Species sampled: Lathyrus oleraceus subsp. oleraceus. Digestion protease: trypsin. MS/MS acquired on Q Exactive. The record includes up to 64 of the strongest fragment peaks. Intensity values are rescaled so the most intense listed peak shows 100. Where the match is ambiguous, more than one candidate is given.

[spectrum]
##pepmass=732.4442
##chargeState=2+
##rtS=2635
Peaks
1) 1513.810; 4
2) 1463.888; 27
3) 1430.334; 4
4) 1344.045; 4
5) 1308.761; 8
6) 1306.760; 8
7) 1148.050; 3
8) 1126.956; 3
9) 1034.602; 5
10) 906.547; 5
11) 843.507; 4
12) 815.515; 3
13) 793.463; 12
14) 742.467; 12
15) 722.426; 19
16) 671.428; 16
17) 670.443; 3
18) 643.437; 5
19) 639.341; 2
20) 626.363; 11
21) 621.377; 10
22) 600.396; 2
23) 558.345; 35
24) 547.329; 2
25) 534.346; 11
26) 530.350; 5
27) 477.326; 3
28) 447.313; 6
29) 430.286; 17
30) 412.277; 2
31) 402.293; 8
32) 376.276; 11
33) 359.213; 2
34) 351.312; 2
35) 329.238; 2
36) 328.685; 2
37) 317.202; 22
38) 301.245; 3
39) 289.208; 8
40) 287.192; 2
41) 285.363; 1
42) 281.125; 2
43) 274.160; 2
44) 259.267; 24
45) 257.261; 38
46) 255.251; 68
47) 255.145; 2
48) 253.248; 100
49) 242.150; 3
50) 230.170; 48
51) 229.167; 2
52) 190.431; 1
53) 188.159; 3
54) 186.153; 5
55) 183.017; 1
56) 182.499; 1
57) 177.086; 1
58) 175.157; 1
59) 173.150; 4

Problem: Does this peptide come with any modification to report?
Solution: Yes. Modification entry: a TMT 6/10/11-plex tag on the N-terminus and a TMT 6/10/11-plex tag on K10.

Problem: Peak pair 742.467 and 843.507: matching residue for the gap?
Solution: The difference is 101.040, which corresponds to threonine (T), residue mass 101.048.

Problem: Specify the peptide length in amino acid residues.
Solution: 10 residues in total.

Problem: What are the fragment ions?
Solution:
230.170  tag ion
558.345  b3+
1463.888  prec+
317.202  b1+
722.426  y5+
430.286  b2+
671.428  b4+
742.467  b5+
793.463  y6+
534.346  y3+
376.276  y1+
621.377  y4+
402.293  a2+
289.208  a1+
906.547  y7+
1034.602  y8+
530.350  a3+
643.437  a4+
843.507  b6+
815.515  a6+
477.326  y2+
412.277  b2-H2O+

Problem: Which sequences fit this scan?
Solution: [TMT6plex]-SLQLATSGTK[TMT6plex]
ID confidence: 0.99

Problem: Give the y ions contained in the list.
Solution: y1, y2, y3, y4, y5, y6, y7 and y8.

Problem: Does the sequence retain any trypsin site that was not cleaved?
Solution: There are none.

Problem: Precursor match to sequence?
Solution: The calculated m/z is 732.4453, so the error is -1.5 ppm.